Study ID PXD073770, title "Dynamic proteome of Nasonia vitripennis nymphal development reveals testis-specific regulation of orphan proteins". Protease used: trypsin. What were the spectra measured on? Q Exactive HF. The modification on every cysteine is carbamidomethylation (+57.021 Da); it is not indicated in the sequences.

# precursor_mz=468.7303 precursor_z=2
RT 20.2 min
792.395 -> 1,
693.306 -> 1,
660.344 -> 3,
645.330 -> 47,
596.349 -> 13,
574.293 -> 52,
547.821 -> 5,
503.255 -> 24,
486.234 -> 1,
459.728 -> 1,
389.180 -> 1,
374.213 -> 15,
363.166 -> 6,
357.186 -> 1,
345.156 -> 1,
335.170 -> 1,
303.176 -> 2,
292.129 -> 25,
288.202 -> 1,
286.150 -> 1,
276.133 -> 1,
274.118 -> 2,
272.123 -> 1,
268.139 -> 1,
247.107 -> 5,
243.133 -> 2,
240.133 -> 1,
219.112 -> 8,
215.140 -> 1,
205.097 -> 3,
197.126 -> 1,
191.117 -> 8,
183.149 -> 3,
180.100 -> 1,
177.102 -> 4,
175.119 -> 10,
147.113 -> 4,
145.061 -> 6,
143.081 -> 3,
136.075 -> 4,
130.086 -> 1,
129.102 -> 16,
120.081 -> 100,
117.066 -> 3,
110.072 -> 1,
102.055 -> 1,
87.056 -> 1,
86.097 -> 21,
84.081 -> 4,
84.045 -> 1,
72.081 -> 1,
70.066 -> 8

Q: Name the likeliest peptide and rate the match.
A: {"SGFAAEAQR": "99%"}

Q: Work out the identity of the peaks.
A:
immonium F	120.08
y5	574.29
y6	645.33
b3	292.13
y4	503.26
y3	374.21
y1	175.12
internal FA-28	191.12
internal FA	219.11
b2	145.06
b4	363.17
internal GF-28	177.10
a2	117.07
internal GF	205.10
internal AA	143.08
b3-18	274.12
y2	303.18
a4	335.17
y3-17	357.19
y7	792.40
immonium E-18	84.05
y2-17	286.15
immonium E	102.06
b4-18	345.16
internal GFA	276.13
internal AAE	272.12
y4-17	486.23
p-18(2+)	459.73

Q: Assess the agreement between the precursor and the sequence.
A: Using the theoretical m/z of 468.7303, one obtains an error of 0.0 ppm.

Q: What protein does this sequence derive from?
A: Transgelin (100123559, A0A7M7G979), residues 9 to 17.